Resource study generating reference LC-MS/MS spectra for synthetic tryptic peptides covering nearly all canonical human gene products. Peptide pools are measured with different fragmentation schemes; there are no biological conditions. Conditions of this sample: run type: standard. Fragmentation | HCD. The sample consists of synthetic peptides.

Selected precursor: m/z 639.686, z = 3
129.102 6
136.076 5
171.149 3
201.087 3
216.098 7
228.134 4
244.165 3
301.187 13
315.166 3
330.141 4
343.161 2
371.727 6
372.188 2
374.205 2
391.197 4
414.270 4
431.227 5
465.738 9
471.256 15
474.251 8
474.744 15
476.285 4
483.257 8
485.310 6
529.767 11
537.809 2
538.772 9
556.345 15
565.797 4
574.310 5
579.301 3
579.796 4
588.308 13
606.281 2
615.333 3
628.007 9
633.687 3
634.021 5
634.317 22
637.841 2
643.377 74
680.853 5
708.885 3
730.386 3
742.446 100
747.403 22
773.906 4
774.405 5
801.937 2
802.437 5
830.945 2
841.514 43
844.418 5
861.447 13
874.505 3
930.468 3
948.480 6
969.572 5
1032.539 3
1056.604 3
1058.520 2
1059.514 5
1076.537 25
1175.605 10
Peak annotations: 742.446 is y8 | 643.377 is y7 | 841.514 is y9 | 1076.537 is b9 | 634.317 is b5 | 747.403 is b6 | 556.345 is y6 | 474.744 is b8^2 | 471.256 is b4 | 588.308 is b10^2 | 861.447 is b7 | 301.187 is y3 | 529.767 is b9-H2O^2 | 1175.605 is b10 | 465.738 is b8-H2O^2 | 538.772 is b9^2 | 216.098 is SQ internal | 371.727 is y8^2 | 129.102 is y1-H2O | 948.480 is b8 | 485.310 is y5 | 634.021 is precursor-H2O^3 isotope | 1059.514 is b9-NH3 | 136.076 is immonium Y | 969.572 is y10 | 431.227 is b7^2 | 844.418 is b7-NH3 | 228.134 is QV internal | 476.285 is y10-H2O^2 | 414.270 is y4 | 579.796 is b10-NH3^2 | 330.141 is NSQ internal | 391.197 is QVY internal | 315.166 is LNS internal | 1056.604 is y11 | 633.687 is precursor-H2O^3 | 930.468 is b8-H2O | 244.165 is y2 | 579.301 is b10-H2O^2 | 343.161 is DQV internal | 374.205 is b6^2 | 1058.520 is b9-H2O | 372.188 is b3 | 637.841 is b11^2
Leading candidate: KDQVYLNSQVVSAAIGPK (0.99)
PTMs: none; Calculated monoisotopic mass: 1916.0367 Da; Bonds covered: 14 of 17; Precursor neutral mass: 1916.036 Da